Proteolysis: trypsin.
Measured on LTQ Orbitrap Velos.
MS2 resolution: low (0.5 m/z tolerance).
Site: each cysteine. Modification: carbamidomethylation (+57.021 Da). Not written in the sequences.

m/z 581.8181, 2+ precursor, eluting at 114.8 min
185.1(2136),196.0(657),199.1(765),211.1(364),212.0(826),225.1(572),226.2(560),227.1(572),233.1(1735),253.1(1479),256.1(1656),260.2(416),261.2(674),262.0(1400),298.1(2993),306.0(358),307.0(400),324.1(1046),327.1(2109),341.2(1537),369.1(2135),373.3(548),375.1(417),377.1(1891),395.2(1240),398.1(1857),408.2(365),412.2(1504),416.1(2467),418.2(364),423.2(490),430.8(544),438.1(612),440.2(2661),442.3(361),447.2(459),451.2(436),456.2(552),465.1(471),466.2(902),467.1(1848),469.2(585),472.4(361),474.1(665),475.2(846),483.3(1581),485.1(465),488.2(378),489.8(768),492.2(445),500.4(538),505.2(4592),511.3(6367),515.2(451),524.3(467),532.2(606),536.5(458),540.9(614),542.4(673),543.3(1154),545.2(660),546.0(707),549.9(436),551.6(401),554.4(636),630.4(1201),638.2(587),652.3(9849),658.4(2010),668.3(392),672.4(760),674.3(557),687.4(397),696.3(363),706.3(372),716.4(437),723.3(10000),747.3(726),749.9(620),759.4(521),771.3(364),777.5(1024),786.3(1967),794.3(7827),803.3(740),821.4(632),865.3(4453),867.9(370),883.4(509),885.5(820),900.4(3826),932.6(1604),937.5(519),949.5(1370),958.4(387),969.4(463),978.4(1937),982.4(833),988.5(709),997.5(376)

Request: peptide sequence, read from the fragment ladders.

The precursor ion at m/z 581.8181 carries charge 2+, so its neutral mass is 1161.622 Da.

From the C-terminus, the y series, with water plus one proton (19.018) as its origin:
y2 262.0: +243.0 = a gap that fits D + K/Q, or E + N, or G + W, or R + S (order open)
y3 377.1: +115.1 = D
y4 505.2: +128.1 = K/Q
y5 652.3: +147.1 = F
y6 723.3: +71.0 = A
y7 794.3: +71.0 = A
y8 865.3: +71.0 = A
y9 978.4: +113.1 = L/I
Difference between MH+ and the last y ion: 184.2 = a gap that fits A + L/I, or P + S (order open)

The b ladder begins at 1.007 (a proton) and is read from the N-terminus:
b2 185.1: +184.1 = a gap that fits A + L/I, or P + S (order open)
b3 298.1: +113.0 = L/I
b4 369.1: +71.0 = A
b5 440.2: +71.1 = A
b6 511.3: +71.1 = A
b7 658.4: +147.1 = F
b8 786.3: +127.9 = K/Q
b10 988.5: +202.2 = a gap that fits A + M, or D + S, or T + T (order open)
Subtract the last b ion from the whole peptide (MH+, less water): 156.1 = R

Across the two ladders, b 988.5 to the complement of y 262.0: 86.9 = S

Putting the steps together: <184.1>LAAAF(K/Q)DSR. This is not a full sequence. L stands for leucine or isoleucine, which have the same mass.

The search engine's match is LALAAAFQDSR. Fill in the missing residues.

LA accounts for the 184.1 gap (calc. 184.121).
Its calculated mass is 1161.614 Da, and the precursor gives 1161.622.

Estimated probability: 99%
Identified fragments:
b2: 185.1
y2: 262.0
b3: 298.1
a4: 341.2
b4: 369.1
y3: 377.1
a5: 412.2
b5: 440.2
a6: 483.3
y4: 505.2
b6: 511.3
y5: 652.3
b7: 658.4
y6: 723.3
b8: 786.3
y7: 794.3
y8: 865.3
b9-H2O: 883.4
y9: 978.4
b10: 988.5